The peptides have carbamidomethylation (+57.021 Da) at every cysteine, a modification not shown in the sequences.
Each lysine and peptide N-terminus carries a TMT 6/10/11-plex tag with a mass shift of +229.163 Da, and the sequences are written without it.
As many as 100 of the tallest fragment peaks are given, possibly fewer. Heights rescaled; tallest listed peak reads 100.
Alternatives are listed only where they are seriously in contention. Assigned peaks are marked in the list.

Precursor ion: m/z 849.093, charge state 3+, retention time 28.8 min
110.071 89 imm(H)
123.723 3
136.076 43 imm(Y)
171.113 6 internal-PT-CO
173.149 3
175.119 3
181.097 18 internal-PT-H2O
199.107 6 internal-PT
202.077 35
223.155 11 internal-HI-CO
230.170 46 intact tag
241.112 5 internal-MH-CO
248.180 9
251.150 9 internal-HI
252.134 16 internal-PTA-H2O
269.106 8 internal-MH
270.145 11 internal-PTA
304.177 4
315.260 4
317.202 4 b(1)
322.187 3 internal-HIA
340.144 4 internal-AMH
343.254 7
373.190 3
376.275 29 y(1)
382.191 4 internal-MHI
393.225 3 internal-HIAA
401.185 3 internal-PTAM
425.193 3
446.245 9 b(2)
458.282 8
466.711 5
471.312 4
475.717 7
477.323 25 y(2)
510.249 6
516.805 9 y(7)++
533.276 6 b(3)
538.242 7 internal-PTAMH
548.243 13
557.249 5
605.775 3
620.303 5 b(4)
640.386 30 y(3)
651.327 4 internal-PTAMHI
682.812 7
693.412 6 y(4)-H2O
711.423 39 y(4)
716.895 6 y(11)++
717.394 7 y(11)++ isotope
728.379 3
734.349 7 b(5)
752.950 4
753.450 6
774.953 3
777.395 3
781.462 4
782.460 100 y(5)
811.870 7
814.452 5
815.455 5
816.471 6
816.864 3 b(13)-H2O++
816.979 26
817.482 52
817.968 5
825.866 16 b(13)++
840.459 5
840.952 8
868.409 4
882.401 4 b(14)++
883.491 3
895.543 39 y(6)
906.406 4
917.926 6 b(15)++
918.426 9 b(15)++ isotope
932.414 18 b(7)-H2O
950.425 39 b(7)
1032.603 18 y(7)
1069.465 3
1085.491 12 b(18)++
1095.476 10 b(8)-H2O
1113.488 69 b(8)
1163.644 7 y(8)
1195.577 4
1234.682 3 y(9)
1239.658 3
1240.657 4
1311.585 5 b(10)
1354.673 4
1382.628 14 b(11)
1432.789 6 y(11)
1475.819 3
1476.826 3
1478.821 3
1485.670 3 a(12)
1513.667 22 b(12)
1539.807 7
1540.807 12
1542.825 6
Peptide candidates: {"SQ(deam)SSNDTYPTAMHIAAYTK": "99%"}
Molecular formula: C105[13C]8H175N25[15N]2O37S
Explained intensity: 72%
Cleavages seen: 16 of 18
Protein: Fumarate hydratase class II (fumC, A0A411DP64)
Residues: 137-155

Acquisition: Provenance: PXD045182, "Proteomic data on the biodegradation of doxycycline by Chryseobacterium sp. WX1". The sample was sourced from Chryseobacterium sp. P567. Conditions of this sample: strain: WX1; material: cells; time: 24 h; medium: doxycycline degradation medium. Proteins were proteolysed with trypsin. Fragmentation: HCD; instrument: Orbitrap Exploris 480.